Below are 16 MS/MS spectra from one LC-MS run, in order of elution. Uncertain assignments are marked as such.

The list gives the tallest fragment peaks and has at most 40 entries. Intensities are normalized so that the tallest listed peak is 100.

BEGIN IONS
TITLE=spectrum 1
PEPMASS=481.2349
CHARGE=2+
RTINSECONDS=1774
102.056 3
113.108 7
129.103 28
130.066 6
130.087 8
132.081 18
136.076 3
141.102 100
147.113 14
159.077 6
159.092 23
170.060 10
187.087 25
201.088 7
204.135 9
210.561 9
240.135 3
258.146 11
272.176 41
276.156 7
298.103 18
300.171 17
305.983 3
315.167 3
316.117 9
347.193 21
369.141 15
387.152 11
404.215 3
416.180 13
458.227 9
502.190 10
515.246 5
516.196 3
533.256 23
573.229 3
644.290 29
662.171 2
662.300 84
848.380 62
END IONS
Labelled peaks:
| m/z | ion |
|---|---|
| 147.113 | y1 +K |
| 276.156 | y2 +E |
| 347.193 | y3 +A |
| 533.256 | y4 +E(cam) |
| 662.300 | y5 +E |
| 848.380 | y6 +W |
| 300.171 | b2 +LW |
| 129.103 | y1-H2O |
| 130.087 | y1-NH3 |
| 258.146 | y2-H2O |
| 515.246 | y4-H2O |
| 644.290 | y5-H2O |
| 416.180 | y6-NH3²⁺ |
| 272.176 | a2 |
| 201.088 | int(AE) |
| 298.103 | int(EE(cam)-H2O) |
| 316.117 | int(EE(cam)) |
| 369.141 | int(EE(cam)A-H2O) |
| 387.152 | int(EE(cam)A) |
| 502.190 | int(WEE(cam)) |
| 516.196 | int(EE(cam)AE) |
| 573.229 | int(WEE(cam)A) |
| 102.056 | Imm-E |
| 159.092 | Imm-W |
Best match: LWEE(cam)AEK, likely

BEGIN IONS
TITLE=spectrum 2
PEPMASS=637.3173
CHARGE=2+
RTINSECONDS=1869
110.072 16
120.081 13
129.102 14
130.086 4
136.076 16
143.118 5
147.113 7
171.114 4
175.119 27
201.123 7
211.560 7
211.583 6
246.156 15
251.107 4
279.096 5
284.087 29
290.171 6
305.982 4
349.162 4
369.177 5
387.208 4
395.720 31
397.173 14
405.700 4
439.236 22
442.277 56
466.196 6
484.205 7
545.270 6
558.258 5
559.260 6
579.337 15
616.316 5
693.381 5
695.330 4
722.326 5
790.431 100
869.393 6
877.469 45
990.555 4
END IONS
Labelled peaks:
| m/z | ion |
|---|---|
| 175.119 | y1 +R |
| 246.156 | y2 +A |
| 442.277 | y4 +PV |
| 579.337 | y5 +H |
| 693.381 | y6 +N |
| 790.431 | y7 +P |
| 395.720 | y7²⁺ |
| 877.469 | y8 +S |
| 439.236 | y8²⁺ |
| 990.555 | y9 +L |
| 284.087 | b3 +DN(-nh3)A |
| 397.173 | b4 +L |
| 484.205 | b5 +S |
| 387.208 | y7-NH3²⁺ |
| 466.196 | b5-H2O |
| 369.177 | a4 |
| 143.118 | int(VA-CO) |
| 171.114 | int(VA) |
| 201.123 | int(LS) |
| 349.162 | int(PNH) |
| 110.072 | Imm-H |
Best match: DN(-nh3)ALSPNHPVAR, likely

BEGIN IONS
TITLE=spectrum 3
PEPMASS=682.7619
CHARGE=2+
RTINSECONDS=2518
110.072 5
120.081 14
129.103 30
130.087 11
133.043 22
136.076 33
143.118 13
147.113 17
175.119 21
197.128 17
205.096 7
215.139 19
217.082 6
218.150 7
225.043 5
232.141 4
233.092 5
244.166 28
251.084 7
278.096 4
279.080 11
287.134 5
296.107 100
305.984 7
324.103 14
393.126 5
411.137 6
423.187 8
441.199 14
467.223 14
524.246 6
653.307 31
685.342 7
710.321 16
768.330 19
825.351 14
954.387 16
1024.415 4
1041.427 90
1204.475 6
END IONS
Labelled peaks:
| m/z | ion |
|---|---|
| 175.119 | y1 +R |
| 467.223 | y3 +YE |
| 653.307 | y4 +W |
| 768.330 | y5 +D |
| 954.387 | y6 +E(cam) |
| 1041.427 | y7 +S |
| 1204.475 | y8 +Y |
| 324.103 | b2 +C(cam)Y |
| 411.137 | b3 +S |
| 287.134 | y2-NH3 |
| 1024.415 | y7-NH3 |
| 393.126 | b3-H2O |
| 133.043 | a1 |
| 296.107 | a2 |
| 136.076 | Imm-Y |
Best match: C(cam)YSE(cam)DWYER, toss-up; or C(cam)YSED(cam)WYER, long shot; or C(cam)YSEDWYE(cam)R, long shot
Positional isomers that this scan does not fully resolve.

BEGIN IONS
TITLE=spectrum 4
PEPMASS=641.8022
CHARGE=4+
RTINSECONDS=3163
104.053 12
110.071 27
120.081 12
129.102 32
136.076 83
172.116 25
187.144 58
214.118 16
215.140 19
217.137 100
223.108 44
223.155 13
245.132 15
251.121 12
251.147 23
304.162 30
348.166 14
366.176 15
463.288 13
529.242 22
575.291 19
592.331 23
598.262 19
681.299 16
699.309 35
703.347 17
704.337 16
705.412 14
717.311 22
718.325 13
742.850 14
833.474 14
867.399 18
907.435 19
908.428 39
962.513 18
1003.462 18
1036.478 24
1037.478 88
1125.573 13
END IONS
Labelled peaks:
| m/z | ion |
|---|---|
| 463.288 | y4 |
| 592.331 | y5 +E |
| 705.412 | y6 +I |
| 833.474 | y7 +Q |
| 962.513 | y8 +E |
| 1125.573 | y9 +Y |
| 867.399 | y14²⁺ |
| 251.147 | b2 +HL |
| 366.176 | b3 +D |
| 529.242 | b4 +Y |
| 717.311 | b6 +ST |
| 129.102 | y1-H2O |
| 348.166 | b3-H2O |
| 598.262 | b5-H2O |
| 699.309 | b6-H2O |
| 223.155 | a2 |
| 110.071 | Imm-H |
| 136.076 | Imm-Y |
Best match: HLDYSTLSYEDNYEQIETSKK selected as M+1, near certain
Elemental formula: C112H167N27O42
Share of listed intensity explained: 40%

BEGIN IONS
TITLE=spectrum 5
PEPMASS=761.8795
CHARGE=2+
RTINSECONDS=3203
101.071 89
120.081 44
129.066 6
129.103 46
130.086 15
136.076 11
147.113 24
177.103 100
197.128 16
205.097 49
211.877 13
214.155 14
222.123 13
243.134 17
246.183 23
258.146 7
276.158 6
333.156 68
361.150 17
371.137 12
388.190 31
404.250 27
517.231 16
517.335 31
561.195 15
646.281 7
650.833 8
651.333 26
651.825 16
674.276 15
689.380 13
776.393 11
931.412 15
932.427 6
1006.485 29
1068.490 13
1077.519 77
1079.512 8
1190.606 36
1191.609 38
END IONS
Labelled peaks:
| m/z | ion |
|---|---|
| 147.113 | y1 +K |
| 276.158 | y2 +E |
| 404.250 | y3 +K |
| 517.335 | y4 +L |
| 689.380 | y6 +GD |
| 1006.485 | y9 +N(-nh3)GY |
| 1077.519 | y10 +A |
| 1190.606 | y11 +I |
| 205.097 | b2 +GF |
| 333.156 | b3 +Q |
| 129.103 | y1-H2O |
| 130.086 | y1-NH3 |
| 258.146 | y2-H2O |
| 650.833 | y12-H2O²⁺ |
| 177.103 | a2 |
| 101.071 | Imm-Q |
| 120.081 | Imm-F |
| 136.076 | Imm-Y |
| 1191.609 | y11 13C |
Best match: GFQIAN(-nh3)GYGDLKEK, likely

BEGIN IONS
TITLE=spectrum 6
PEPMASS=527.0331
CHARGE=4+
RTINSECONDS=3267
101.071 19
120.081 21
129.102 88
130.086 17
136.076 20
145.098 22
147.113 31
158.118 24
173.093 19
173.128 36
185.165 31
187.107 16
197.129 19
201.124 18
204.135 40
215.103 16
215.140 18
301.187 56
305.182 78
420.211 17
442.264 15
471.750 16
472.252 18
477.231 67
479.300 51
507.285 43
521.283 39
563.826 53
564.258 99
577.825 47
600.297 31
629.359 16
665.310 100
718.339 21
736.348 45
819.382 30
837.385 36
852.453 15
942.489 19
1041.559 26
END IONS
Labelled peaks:
| m/z | ion |
|---|---|
| 147.113 | y1 +K |
| 204.135 | y2 +G |
| 305.182 | y3 +T |
| 420.211 | y4 +D |
| 477.231 | y5 +G |
| 564.258 | y6 +S |
| 665.310 | y7 +T |
| 736.348 | y8 +A |
| 600.297 | b5 |
| 942.489 | b8 +KDV |
| 471.750 | b8²⁺ |
| 1041.559 | b9 +V |
| 521.283 | b9²⁺ |
| 577.825 | b10²⁺ +I |
| 129.102 | y1-H2O |
| 130.086 | y1-NH3 |
| 187.107 | y2-NH3 |
| 718.339 | y8-H2O |
| 819.382 | y9-H2O |
| 145.098 | int(TA-CO) |
| 173.093 | int(TA) |
| 197.129 | int(LT-H2O) |
| 215.103 | int(DV) |
| 215.140 | int(LT) |
| 442.264 | int(KDVV) |
| 472.252 | b8²⁺ 13C |
Best match: KDNLEKDVVILTATSGDTGK selected as M+1, near certain
Elemental formula: C89H154N24O34
Share of listed intensity explained: 68%

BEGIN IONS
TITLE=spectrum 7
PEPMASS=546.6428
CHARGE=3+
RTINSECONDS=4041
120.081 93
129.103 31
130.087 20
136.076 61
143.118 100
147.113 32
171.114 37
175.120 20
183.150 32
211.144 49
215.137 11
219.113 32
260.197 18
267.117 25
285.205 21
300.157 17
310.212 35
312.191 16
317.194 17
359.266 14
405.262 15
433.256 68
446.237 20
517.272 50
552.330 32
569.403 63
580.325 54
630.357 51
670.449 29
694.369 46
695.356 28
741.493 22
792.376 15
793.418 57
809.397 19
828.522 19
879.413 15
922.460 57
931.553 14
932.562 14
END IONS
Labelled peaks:
| m/z | ion |
|---|---|
| 147.113 | y1 +K |
| 260.197 | y2 +L |
| 359.266 | y3 +V |
| 569.403 | y5 +PL |
| 285.205 | y5²⁺ |
| 670.449 | y6 +T |
| 741.493 | y7 +A |
| 828.522 | y8 +S |
| 433.256 | b3 +RIY |
| 580.325 | b4 +F |
| 694.369 | b5 +N |
| 809.397 | b6 +N(deam) |
| 129.103 | y1-H2O |
| 130.087 | y1-NH3 |
| 792.376 | b6-NH3 |
| 405.262 | a3 |
| 552.330 | a4 |
| 183.150 | int(PL-CO) |
| 211.144 | int(PL) |
| 310.212 | int(PLV) |
| 312.191 | int(TPL) |
| 120.081 | Imm-F |
| 136.076 | Imm-Y |
Best match: RIYFNN(deam)SATPLVLK selected as M+1, toss-up; or RIYFN(deam)NSATPLVLK selected as M+1, long shot

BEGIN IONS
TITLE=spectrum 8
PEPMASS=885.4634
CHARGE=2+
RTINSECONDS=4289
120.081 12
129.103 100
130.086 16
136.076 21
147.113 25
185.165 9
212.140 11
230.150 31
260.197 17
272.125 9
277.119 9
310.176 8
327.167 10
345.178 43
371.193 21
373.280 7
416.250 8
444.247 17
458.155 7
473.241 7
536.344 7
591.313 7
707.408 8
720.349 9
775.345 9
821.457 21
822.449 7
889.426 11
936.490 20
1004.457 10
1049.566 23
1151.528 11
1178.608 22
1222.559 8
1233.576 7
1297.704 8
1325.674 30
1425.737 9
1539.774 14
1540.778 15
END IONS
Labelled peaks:
| m/z | ion |
|---|---|
| 147.113 | y1 +K |
| 260.197 | y2 +L |
| 373.280 | y3 +L |
| 536.344 | y4 +Y |
| 707.408 | y6 +GN |
| 821.457 | y7 +N |
| 1049.566 | y9 +LD |
| 1178.608 | y10 +E |
| 1325.674 | y11 +F |
| 1539.774 | y13 +DV |
| 230.150 | b2 +TK |
| 345.178 | b3 +D |
| 444.247 | b4 +V |
| 591.313 | b5 +F |
| 1233.576 | b11 |
| 129.103 | y1-H2O |
| 130.086 | y1-NH3 |
| 212.140 | b2-H2O |
| 327.167 | b3-H2O |
| 416.250 | a4 |
| 277.119 | int(FE) |
| 120.081 | Imm-F |
| 136.076 | Imm-Y |
| 1540.778 | y13 13C |
Best match: TKDVFELDNGNYLLK selected as M+1, near certain
Elemental formula: C80H125N19O26
Share of listed intensity explained: 75%

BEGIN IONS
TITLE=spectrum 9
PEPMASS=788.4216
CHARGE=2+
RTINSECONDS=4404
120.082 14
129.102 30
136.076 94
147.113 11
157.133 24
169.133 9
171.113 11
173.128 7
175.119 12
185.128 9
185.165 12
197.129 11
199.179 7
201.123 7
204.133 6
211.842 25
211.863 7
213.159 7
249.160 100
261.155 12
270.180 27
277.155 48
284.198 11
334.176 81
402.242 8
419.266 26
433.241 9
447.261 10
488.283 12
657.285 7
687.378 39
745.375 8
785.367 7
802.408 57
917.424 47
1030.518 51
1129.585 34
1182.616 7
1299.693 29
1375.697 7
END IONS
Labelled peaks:
| m/z | ion |
|---|---|
| 147.113 | y1 +K |
| 261.155 | y2 +N |
| 488.283 | y4 +NI |
| 687.378 | y6 +AQ |
| 802.408 | y7 +N(deam) |
| 1030.518 | y9 +LD |
| 1129.585 | y10 +V |
| 1299.693 | y12 +GL |
| 277.155 | b2 +YI |
| 334.176 | b3 +G |
| 447.261 | b4 +L |
| 129.102 | y1-H2O |
| 249.160 | a2 |
| 419.266 | a4 |
| 171.113 | int(IG) |
| 185.165 | int(LV-CO) |
| 213.159 | int(LV) |
| 270.180 | int(GLV) |
| 284.198 | int(IGL) |
| 136.076 | Imm-Y |
Best match: YIGLVLDN(deam)AQNINK, very likely
Elemental formula: C70H114N18O23
Share of listed intensity explained: 75%

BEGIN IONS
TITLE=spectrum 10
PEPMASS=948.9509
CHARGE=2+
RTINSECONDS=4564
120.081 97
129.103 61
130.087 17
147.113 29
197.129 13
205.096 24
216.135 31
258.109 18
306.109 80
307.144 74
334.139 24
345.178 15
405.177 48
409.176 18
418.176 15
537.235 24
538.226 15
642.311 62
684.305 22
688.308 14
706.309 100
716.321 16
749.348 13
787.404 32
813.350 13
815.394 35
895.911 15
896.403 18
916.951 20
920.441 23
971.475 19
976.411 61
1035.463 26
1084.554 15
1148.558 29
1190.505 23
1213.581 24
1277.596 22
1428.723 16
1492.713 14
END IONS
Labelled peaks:
| m/z | ion |
|---|---|
| 147.113 | y1 +K |
| 409.176 | y3 +M(ox)D |
| 706.309 | y6 +PAE |
| 920.441 | y8 +TL |
| 1035.463 | y9 +D |
| 1148.558 | y10 +L |
| 1277.596 | y11 +E |
| 1492.713 | y13 +SK |
| 306.109 | b2 +(carb)-DF |
| 405.177 | b3 +V |
| 749.348 | b6 +SKE |
| 129.103 | y1-H2O |
| 130.087 | y1-NH3 |
| 345.178 | y3-CH4SO |
| 642.311 | y6-CH4SO |
| 971.475 | y9-CH4SO |
| 1084.554 | y10-CH4SO |
| 1428.723 | y13-CH4SO |
| 916.951 | parent-CH4SO²⁺ |
| 216.135 | int(SK) |
| 120.081 | Imm-F |
Best match: (carb)-DFVSKELDTLPAEM(ox)DK, very likely
Elemental formula: C81H129N19O31S
Share of listed intensity explained: 61%

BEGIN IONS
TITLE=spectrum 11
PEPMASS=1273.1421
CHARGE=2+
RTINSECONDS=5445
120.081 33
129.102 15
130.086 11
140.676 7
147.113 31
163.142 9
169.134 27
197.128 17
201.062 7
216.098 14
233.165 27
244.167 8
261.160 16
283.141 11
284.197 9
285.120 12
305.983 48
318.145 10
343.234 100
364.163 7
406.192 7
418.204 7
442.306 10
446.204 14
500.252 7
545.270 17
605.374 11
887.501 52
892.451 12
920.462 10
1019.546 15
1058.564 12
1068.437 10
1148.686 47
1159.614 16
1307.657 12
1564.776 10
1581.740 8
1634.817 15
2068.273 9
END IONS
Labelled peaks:
| m/z | ion |
|---|---|
| 147.113 | y1 +K |
| 343.234 | y3 +PV |
| 442.306 | y4 +V |
| 887.501 | y8 |
| 1058.564 | y10 +GN |
| 1159.614 | y11 +T |
| 1634.817 | y15 |
| 261.160 | b2 +FL |
| 129.102 | y1-H2O |
| 130.086 | y1-NH3 |
| 545.270 | b5-H2O |
| 892.451 | b8-H2O |
| 233.165 | a2 |
| 169.134 | int(VP-CO) |
| 197.128 | int(VP) |
| 216.098 | int(SQ) |
| 283.141 | int(PGQ) |
| 446.204 | int(PGQY) |
| 120.081 | Imm-F |
Best match: FLSQSFTVAEQFTGNPGQYVPVK selected as M+1, very likely
Elemental formula: C118H174N28O35
Share of listed intensity explained: 62%

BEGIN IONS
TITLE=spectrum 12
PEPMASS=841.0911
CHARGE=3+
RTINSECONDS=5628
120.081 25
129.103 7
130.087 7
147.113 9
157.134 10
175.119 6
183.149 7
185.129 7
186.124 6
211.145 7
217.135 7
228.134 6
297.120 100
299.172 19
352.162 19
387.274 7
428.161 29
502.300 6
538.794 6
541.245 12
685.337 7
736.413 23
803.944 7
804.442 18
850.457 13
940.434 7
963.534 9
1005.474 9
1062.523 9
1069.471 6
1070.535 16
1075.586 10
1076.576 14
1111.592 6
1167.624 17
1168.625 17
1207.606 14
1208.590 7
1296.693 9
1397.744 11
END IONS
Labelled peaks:
| m/z | ion |
|---|---|
| 175.119 | y1 +R |
| 1070.535 | y10 |
| 1207.606 | y11 +H |
| 1005.474 | y18²⁺ |
| 185.129 | b2 +AL |
| 299.172 | b3 +N |
| 157.134 | a2 |
Best match: ALNVLSDC(cam)DVLLHGGDVLYHGPR selected as M+1, very likely
Elemental formula: C110H174N32O34S
Share of listed intensity explained: 15%

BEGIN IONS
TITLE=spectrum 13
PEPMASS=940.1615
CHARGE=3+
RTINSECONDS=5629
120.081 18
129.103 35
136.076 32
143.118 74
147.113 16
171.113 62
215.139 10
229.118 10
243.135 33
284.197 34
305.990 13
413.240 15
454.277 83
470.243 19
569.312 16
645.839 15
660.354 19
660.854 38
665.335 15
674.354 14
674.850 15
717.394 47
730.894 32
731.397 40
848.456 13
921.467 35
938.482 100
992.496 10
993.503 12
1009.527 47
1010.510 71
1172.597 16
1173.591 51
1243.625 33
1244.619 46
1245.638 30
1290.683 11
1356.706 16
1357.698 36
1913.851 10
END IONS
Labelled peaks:
| m/z | ion |
|---|---|
| 147.113 | y1 +K |
| 454.277 | y4 +HGL |
| 569.312 | y5 +N(deam) |
| 470.243 | y8²⁺ +PC(cam)I |
| 1010.510 | y9 +A |
| 1173.591 | y10 +Y |
| 1244.619 | y11 +A |
| 1357.698 | y12 +I |
| 171.113 | b2 +AV |
| 284.197 | b3 +L |
| 413.240 | b4 +E |
| 993.503 | b9 |
| 674.354 | b13²⁺ |
| 730.894 | b14²⁺ +I |
| 129.103 | y1-H2O |
| 665.335 | b13-H2O²⁺ |
| 143.118 | a2 |
| 215.139 | int(LE-CO) |
| 229.118 | int(IN(deam)) |
| 243.135 | int(LE) |
| 136.076 | Imm-Y |
| 674.850 | b13²⁺ 13C |
| 731.397 | b14²⁺ 13C |
Best match: AVLEAEKHDGPSLIIAYAPC(cam)IN(deam)HGLK selected as M+1, long shot; or AVLEAEKHDGPSLIIAYAPC(cam)INHGLK selected as M+2, long shot; or AVIEAEKHDGPSLIIAYAPC(cam)INHGLK selected as M+2, long shot

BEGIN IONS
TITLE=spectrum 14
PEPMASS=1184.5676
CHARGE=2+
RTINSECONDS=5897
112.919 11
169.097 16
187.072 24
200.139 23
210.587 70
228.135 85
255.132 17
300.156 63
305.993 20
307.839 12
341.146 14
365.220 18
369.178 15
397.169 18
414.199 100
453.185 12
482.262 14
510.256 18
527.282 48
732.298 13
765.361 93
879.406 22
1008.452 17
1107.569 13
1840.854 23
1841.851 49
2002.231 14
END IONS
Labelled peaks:
| m/z | ion |
|---|---|
| 765.361 | y7 |
| 879.406 | y8 +N |
| 1008.452 | y9 +E |
| 1840.854 | y17 |
| 187.072 | b2 +DA |
| 300.156 | b3 +L |
| 414.199 | b4 +N |
| 527.282 | b5 +I |
| 397.169 | b4-NH3 |
| 510.256 | b5-NH3 |
| 169.097 | int(PA) |
| 200.139 | int(LN-CO) |
| 228.135 | int(LN) |
| 341.146 | int(ENP) |
| 1841.851 | y17 13C |
Best match: DALNIPALTGMYVENPGADMFK selected as M+1, very likely
Elemental formula: C105H163N25O33S2
Share of listed intensity explained: 73%

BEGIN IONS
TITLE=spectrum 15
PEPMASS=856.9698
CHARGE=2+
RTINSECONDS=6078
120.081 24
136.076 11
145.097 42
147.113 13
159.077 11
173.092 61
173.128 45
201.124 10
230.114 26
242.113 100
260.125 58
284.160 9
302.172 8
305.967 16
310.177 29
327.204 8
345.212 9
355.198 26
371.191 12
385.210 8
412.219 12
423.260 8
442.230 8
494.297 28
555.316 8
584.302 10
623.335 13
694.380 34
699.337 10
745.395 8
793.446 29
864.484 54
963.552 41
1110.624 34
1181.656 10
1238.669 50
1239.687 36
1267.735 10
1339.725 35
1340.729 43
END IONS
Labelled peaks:
| m/z | ion |
|---|---|
| 147.113 | y1 +K |
| 310.177 | y2 +Y |
| 423.260 | y3 +I |
| 494.297 | y4 +A |
| 623.335 | y5 +E |
| 694.380 | y6 +A |
| 793.446 | y7 +V |
| 864.484 | y8 +A |
| 963.552 | y9 +V |
| 1110.624 | y10 +F |
| 1181.656 | y11 +A |
| 1238.669 | y12 +G |
| 1339.725 | y13 +T |
| 173.092 | b2 +TA |
| 260.125 | b3 +S |
| 242.113 | b3-H2O |
| 355.198 | b4-H2O |
| 584.302 | b7-H2O |
| 145.097 | a2 |
| 159.077 | int(AS) |
| 173.128 | int(SI-CO) |
| 201.124 | int(SI) |
| 230.114 | int(TGA) |
| 284.160 | int(SIT-H2O) |
| 302.172 | int(SIT) |
| 371.191 | int(AVAE) |
| 385.210 | int(AEAI) |
| 120.081 | Imm-F |
| 136.076 | Imm-Y |
| 1340.729 | y13 13C |
Best match: TASITGAFVAVAEAIYK selected as M+1, near certain
Elemental formula: C79H126N18O24
Share of listed intensity explained: 88%

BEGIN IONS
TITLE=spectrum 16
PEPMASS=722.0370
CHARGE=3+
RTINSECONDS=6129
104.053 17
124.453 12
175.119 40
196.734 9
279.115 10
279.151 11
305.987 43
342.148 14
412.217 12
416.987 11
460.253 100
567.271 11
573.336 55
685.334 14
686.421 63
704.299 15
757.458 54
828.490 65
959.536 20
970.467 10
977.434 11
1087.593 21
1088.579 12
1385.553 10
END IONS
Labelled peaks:
| m/z | ion |
|---|---|
| 175.119 | y1 +R |
| 460.253 | y4 +GLD |
| 573.336 | y5 +L |
| 686.421 | y6 +I |
| 757.458 | y7 +A |
| 828.490 | y8 +A |
| 959.536 | y9 +M |
| 1087.593 | y11 +GA |
| 279.115 | b2 +FM |
| 977.434 | b9 |
| 412.217 | int(PTGVG) |
| 104.053 | Imm-M |
Best match: FMQDTVPTGVGAMAAILGLDR selected as M+1, near certain
Elemental formula: C94H155N25O29S2
Share of listed intensity explained: 73%

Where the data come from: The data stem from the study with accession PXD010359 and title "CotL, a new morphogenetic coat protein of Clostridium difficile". Species of origin: Clostridioides difficile 630. Sample details: strain: 630; material: spores; extract: total spore proteins, urea 8 M. Proteins were cut into peptides with trypsin. Fragmentation was carried out by HCD, with Q Exactive HF as the instrument.